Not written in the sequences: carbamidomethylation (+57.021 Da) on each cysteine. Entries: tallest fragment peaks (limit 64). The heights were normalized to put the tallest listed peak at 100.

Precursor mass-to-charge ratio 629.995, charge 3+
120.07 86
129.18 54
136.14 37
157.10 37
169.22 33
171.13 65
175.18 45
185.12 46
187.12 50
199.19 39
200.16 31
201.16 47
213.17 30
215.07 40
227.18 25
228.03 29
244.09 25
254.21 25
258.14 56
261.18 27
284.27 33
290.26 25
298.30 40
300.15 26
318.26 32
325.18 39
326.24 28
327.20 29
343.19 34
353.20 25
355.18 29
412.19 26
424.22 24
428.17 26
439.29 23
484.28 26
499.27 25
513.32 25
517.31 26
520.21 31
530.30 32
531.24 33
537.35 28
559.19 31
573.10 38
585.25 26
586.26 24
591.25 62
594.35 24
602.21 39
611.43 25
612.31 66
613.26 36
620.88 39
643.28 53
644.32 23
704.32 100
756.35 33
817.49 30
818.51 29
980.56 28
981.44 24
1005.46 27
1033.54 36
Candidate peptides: {"(+26)-SGFPDLLVDTLLATEDR": 0.80, "other": 0.20}
Neutral mass: 1886.963 Da
Fragment annotation: 120.07 imm. F; 157.10 y1-H2O; 171.13 b2; 175.18 y1; 290.26 y2 or a3; 300.15 b3-H2O; 318.26 b3; 428.17 b8++; 517.31 y9++; 520.21 y4; 530.30 b5; 591.25 y5; 643.28 b6; 644.32 b6 iso1; 704.32 y6; 756.35 b7; 817.49 y7; 1033.54 y9

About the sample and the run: Organism of origin: Salmonella phage SPN3US. Experimental condition: material: cells; medium: M9CA medium with glucose. Proteins were proteolysed with trypsin. The measurements were made on Orbitrap Fusion Lumos. Fragment masses are of low resolution, good to about 0.5 m/z.